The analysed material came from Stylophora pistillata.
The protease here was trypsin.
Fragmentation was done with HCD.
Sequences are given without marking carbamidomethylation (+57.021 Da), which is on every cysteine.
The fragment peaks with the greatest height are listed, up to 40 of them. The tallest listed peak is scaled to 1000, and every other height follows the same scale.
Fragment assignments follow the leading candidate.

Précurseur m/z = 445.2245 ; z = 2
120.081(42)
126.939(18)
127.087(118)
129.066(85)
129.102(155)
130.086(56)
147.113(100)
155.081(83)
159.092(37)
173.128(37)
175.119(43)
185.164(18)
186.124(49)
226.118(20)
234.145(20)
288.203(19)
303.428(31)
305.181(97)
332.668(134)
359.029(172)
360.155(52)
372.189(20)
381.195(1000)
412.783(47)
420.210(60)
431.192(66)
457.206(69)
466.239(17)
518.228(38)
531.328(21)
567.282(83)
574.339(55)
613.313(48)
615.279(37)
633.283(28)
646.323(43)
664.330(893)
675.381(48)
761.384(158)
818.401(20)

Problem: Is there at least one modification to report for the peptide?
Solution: No.

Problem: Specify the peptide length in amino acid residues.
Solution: Peptide length = 9 residues.

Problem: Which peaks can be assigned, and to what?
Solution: 147.113: y1 +K, 234.145: y2 +S, 305.181: y3 +A, 420.210: y4 +D, 567.282: y5 +F, 664.330: y6 +P, 332.668: y6 2+, 761.384: y7 +P, 381.195: y7 2+, 818.401: y8 +G, 129.066: b2 +AG, 226.118: b3 +P, 129.102: y1-H2O, 130.086: y1-NH3, 646.323: y6-H2O, 372.189: y7-H2O 2+, 127.087: GP-CO internal, 155.081: GP internal, 360.155: PFD internal, 431.192: PFDA internal, 457.206: PPFD internal, 518.228: PFDAS internal, 615.279: PPFDAS internal, 120.081: Imm-F

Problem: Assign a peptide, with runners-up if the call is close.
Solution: AGPPFDASK
Match confidence: 0.99

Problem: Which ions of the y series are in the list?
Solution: y1, y2, y3, y4, y5, y6, y7 and y8.

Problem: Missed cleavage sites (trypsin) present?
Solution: No, none.

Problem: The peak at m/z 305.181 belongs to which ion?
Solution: m/z 305.181 is due to y3, that is, the last 3 residues (ASK), charge 1+.